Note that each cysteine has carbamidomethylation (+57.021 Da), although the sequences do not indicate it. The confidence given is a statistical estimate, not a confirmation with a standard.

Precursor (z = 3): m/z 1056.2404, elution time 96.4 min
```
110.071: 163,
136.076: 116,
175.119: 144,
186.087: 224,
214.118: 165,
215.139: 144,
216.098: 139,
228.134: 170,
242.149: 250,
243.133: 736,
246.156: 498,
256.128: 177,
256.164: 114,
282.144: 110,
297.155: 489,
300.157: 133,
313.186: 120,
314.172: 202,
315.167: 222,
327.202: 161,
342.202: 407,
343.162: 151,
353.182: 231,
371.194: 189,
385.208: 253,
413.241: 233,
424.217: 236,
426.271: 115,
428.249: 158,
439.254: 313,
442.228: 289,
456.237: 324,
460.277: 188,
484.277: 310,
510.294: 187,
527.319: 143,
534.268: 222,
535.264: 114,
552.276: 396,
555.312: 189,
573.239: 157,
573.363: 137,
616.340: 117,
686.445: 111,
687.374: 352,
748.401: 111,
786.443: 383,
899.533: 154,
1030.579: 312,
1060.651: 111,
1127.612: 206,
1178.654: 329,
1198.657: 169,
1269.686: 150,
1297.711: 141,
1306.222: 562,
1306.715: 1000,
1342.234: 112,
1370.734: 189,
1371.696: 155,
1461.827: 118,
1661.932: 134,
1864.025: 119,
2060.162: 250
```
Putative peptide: LEVAAAPGTPAQPVAMSLSADKFQVLLAELK selected as M+1 (medium)
Assigned peaks: {"214.12": "int. AAA", "215.14": "a2", "242.15": "int. VAA", "243.13": "b2", "256.13": "int. PGT", "282.14": "int. EVA-H2O", "297.16": "int. PAQ", "300.16": "int. EVA", "313.19": "int. VAAA", "314.17": "int. LAE", "315.17": "int. ADK", "342.20": "b3", "353.18": "int. PGTP", "371.19": "int. EVAA", "413.24": "b4", "424.22": "int. PGTPA", "460.28": "y4", "484.28": "b5", "527.32": "a6", "552.28": "int. PGTPAQ", "555.31": "b6", "573.36": "y5", "686.45": "y6", "1030.58": "y19²⁺", "1060.65": "y9", "1178.65": "y22²⁺", "1297.71": "y25-NH3²⁺", "1306.22": "y25²⁺", "1306.72": "y25²⁺+i", "1461.83": "y13", "1661.93": "y15", "1864.03": "y17", "2060.16": "y19"}

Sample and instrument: Species of origin: Homo sapiens. Sample conditions: strain: VCaP; material: prostate cancer cell line. The proteins had been digested by trypsin. MS instrument: Q Exactive Plus | fragmentation: HCD.